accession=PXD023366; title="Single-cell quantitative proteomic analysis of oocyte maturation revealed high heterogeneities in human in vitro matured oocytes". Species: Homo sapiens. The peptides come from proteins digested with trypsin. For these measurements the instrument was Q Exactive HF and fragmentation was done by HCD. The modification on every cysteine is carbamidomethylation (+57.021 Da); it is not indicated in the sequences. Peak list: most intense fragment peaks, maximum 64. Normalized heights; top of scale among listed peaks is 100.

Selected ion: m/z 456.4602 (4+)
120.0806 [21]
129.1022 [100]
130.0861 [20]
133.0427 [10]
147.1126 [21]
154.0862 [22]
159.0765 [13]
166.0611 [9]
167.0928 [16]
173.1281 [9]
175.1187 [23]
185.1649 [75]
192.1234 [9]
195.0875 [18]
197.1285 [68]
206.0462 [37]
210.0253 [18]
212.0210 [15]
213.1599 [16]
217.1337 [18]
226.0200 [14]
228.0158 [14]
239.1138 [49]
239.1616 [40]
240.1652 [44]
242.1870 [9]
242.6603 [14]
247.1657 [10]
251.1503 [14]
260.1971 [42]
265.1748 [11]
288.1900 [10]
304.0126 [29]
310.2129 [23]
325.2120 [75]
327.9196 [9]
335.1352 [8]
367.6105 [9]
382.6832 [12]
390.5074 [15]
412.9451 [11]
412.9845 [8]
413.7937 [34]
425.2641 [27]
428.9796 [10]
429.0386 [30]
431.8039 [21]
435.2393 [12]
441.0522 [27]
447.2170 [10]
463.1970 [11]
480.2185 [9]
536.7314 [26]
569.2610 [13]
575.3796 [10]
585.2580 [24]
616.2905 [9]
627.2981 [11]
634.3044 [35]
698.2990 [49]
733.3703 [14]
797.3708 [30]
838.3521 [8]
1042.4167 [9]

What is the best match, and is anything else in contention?
THTGEKPFSCNECKK 99%

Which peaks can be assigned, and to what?
120.0806 -> Imm-F, 129.1022 -> y1-H2O+, 130.0861 -> y1-NH3+, 133.0427 -> Imm-C(cam), 147.1126 -> y1+, 239.1138 -> b2+, 390.5074 -> y9+++, 435.2393 -> y3+, 463.1970 -> y7++, 536.7314 -> y8++, 585.2580 -> y9++, 838.3521 -> y6+